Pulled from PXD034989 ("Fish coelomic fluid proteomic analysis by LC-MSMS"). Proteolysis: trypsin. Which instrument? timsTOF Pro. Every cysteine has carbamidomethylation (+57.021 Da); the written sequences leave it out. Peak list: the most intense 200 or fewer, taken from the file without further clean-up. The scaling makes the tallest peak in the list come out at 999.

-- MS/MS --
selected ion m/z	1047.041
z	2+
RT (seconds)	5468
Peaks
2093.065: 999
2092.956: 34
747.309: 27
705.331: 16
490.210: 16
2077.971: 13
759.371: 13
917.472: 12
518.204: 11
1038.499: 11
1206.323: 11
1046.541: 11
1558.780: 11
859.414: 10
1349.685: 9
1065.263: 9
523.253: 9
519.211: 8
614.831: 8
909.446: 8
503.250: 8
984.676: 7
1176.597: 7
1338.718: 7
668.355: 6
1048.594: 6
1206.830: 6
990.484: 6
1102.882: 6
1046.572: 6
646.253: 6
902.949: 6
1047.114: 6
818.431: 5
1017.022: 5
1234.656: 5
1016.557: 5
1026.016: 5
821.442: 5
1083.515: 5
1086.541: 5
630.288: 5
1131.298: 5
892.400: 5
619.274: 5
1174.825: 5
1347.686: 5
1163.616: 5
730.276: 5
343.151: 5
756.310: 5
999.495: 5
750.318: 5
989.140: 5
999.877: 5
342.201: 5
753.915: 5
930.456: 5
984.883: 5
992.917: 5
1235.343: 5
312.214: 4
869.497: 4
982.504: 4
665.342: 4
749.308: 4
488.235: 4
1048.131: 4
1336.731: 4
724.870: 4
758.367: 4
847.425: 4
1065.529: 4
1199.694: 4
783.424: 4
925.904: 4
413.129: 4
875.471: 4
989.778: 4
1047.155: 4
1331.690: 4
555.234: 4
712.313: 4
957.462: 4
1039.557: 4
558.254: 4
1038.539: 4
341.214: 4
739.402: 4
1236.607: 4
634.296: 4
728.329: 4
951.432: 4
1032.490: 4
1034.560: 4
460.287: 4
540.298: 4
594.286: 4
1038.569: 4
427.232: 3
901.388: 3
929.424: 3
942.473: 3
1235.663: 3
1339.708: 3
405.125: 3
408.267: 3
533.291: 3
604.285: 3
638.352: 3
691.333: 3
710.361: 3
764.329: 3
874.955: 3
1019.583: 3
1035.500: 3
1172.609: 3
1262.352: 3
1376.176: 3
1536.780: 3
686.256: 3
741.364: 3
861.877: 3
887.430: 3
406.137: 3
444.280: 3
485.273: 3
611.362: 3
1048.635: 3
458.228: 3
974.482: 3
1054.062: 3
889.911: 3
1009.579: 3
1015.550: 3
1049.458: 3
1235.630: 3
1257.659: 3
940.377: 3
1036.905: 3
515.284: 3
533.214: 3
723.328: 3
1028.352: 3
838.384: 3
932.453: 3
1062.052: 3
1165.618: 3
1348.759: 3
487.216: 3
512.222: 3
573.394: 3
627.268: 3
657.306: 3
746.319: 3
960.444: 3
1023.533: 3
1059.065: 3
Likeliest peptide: GKDADASLTAFVVIAMQEAR
Confidence in the match: 60%
Competing matches: another sequence or form [40%]
Fragment assignments: 2093.065 prec; 705.331 y6; 917.472 y8; 859.414 b9; 503.250 y4; 1176.597 b12; 668.355 y12(2+); 818.431 y7; 1234.656 y11; 1016.557 y9; 1163.616 y10; 930.456 b10; 758.367 b8; 558.254 b6; 1038.539 prec-NH3(2+); 634.296 y5; 1235.663 y11 M+1; 1257.659 b13-H2O; 487.216 b5; 627.268 b7-H2O